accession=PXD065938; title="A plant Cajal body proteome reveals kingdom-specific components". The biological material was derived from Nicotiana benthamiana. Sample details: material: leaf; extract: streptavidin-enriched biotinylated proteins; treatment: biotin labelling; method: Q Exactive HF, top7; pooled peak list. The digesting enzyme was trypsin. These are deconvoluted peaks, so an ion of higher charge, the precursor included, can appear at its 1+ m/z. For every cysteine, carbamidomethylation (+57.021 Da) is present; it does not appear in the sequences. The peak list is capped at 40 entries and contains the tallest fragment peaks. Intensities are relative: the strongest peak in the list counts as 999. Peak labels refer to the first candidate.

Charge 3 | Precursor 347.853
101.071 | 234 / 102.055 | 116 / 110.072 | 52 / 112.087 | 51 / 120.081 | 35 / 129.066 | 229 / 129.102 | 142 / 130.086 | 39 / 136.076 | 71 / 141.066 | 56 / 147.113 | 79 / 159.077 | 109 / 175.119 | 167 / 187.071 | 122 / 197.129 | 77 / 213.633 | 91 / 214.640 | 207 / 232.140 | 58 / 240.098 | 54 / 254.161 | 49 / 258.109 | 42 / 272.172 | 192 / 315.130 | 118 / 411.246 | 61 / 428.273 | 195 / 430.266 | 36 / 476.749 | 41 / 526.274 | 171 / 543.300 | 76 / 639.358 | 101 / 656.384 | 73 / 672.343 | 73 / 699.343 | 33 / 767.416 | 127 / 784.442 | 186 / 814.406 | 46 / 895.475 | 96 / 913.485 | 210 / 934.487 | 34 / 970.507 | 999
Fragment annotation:
- 175.119: y1
- 272.172: y2
- 428.273: y3
- 214.640: y3 2+
- 543.300: y4
- 656.384: y5
- 784.442: y6
- 913.485: y7
- 970.507: y8
- 129.066: b2
- 258.109: b3
- 254.161: y2-H2O
- 411.246: y3-NH3
- 526.274: y4-NH3
- 639.358: y5-NH3
- 767.416: y6-NH3
- 895.475: y7-H2O
- 476.749: y8-H2O 2+
- 240.098: b3-H2O
- 101.071: a2
- 159.077: GE-CO internal
- 187.071: GE internal
- 315.130: GEQ internal
- 102.055: immonium E
- 112.087: immonium R-NH3
Hits:
- AGEQIDRPR | high
Mods: none
Chemical formula: C42H72N16O15
Theoretical neutral mass: 1040.5363 Da
Intensity explained: 81%
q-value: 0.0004
Observed mass: 1040.537 Da
Stretches of unproven order: none